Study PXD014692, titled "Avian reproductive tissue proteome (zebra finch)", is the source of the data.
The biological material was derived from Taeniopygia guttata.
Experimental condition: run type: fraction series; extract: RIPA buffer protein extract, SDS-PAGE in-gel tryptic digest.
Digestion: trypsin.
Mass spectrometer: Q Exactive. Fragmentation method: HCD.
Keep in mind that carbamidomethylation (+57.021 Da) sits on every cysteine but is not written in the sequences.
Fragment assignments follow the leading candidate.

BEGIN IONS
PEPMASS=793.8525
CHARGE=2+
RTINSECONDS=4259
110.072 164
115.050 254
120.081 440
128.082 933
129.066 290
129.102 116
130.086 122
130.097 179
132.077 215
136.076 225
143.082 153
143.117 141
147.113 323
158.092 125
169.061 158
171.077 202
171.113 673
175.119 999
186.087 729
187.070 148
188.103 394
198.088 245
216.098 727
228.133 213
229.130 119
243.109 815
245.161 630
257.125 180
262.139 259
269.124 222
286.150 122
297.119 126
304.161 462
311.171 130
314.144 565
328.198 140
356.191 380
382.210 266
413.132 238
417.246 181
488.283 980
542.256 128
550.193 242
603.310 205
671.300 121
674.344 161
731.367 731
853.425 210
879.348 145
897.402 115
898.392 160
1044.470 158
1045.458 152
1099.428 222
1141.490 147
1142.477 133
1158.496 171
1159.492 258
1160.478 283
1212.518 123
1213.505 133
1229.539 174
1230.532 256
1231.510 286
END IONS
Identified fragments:
ion	m/z
immonium Y	136.076
a2+	143.117
y1-NH3+	158.092
b2+	171.113
y1+	175.119
b3+	228.133
GGQ internal	243.109
GQA internal	257.125
y2-H2O+	286.150
y2+	304.161
GGQA internal	314.144
a4+	328.198
b4+	356.191
y3+	417.246
y4+	488.283
b6+	542.256
y5+	603.310
y6+	674.344
y7+	731.367
y9+	1045.458
b11+	1099.428
y10-H2O+	1142.477
y10+	1160.478
y11-H2O+	1213.505
y11+	1231.510
Interpretation: IGGQADEYGADALER + a sodium ion in place of a proton (+21.982 Da) (site open), 0.90
Precursor neutral mass: 1585.690 Da